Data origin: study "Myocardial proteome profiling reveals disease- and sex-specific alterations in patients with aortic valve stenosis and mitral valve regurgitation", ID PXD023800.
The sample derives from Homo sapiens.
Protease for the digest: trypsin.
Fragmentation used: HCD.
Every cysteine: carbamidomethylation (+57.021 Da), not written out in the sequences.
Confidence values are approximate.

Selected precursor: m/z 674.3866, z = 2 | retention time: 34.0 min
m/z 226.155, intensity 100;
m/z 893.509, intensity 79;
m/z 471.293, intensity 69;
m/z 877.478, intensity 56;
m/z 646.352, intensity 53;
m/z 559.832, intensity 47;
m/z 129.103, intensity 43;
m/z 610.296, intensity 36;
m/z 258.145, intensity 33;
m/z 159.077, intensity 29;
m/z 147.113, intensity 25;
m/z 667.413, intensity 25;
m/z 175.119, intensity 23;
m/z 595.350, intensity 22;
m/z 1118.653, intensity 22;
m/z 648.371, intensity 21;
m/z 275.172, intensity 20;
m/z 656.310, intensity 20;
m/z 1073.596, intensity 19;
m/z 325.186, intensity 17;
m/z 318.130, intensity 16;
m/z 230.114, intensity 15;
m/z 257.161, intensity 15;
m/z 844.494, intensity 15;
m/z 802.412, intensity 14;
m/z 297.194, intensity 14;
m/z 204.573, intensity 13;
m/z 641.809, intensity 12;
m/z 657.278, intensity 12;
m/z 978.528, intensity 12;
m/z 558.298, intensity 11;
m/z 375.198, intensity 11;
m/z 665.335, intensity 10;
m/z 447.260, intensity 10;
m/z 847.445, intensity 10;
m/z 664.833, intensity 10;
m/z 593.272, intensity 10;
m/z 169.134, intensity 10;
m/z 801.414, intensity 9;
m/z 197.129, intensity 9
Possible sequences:
1) SAAPKPEPVPVQK (very high, 99%)
Modified residues: none | Molecular formula: C61H102N16O18 | Precursor error: +2.1 ppm | Matched intensity: 70% | Bonds covered: 7 of 12 | From protein: PDZ and LIM domain protein 5 (PDLIM5, Q96HC4) | Protein positions: 85-97 | Measured neutral mass: 1346.759 Da | Specificity: one end was not made by the enzyme
Interpreted peaks:
y1-H2O+ 129.103
y1+ 147.113
b2+ 159.077
internal PV-CO 169.134
internal PV 197.129
internal PK 226.155
b3+ 230.114
y2-H2O+ 257.161
y2-NH3+ 258.145
y2+ 275.172
internal APK 297.194
internal PVQ 325.186
y8++ 447.260
y4+ 471.293
y10++ 559.832
y11++ 595.350
internal PKPEPV 648.371
y6+ 667.413
b9+ 877.478
y8+ 893.509
b11+ 1073.596
y10+ 1118.653